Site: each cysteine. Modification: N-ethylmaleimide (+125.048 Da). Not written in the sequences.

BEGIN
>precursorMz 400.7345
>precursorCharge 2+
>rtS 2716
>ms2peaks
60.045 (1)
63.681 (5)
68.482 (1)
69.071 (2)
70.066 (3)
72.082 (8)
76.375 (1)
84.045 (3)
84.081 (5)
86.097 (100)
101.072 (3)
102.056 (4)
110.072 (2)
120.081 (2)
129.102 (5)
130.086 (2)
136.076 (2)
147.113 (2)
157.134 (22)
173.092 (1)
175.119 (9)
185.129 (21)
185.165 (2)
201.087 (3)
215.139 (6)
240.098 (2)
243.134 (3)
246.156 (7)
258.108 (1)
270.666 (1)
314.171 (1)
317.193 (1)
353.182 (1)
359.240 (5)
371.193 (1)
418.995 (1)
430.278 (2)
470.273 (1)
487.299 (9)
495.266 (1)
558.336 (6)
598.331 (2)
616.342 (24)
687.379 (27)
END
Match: IAEQLAR, 0.99
PTMs: none
Formula: C34H61N11O11
Mass error: -0.9 ppm
Explained intensity: 79%
Protein match: Zinc finger FYVE domain-containing protein (Sara, Q960V6)
Protein positions: 1256-1262
Protein's organism: Drosophila melanogaster
Neutral mass: 799.454 Da
Assigned peaks: imm(E-H2O) (84.045), imm(L/I) (86.097), imm(Q) (101.072), imm(E) (102.056), a2 (157.134), AE-CO internal (173.092), y1 (175.119), b2 (185.129), AE internal (201.087), EQ-H2O internal (240.098), y2 (246.156), EQ internal (258.108), b3 (314.171), EQL-H2O internal (353.182), y3 (359.240), EQL internal (371.193), y4-NH3 (470.273), y4 (487.299), y5-H2O (598.331), y5 (616.342), y6 (687.379)

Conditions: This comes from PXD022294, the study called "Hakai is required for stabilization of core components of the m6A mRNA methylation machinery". The sample originates from Drosophila melanogaster. Sample conditions: strain: S2R+; material: cells; genotype: control knockdown (lacZ dsRNA). The peptides come from proteins digested with trypsin. Instrument used: Q Exactive Plus. Fragmentation used: HCD.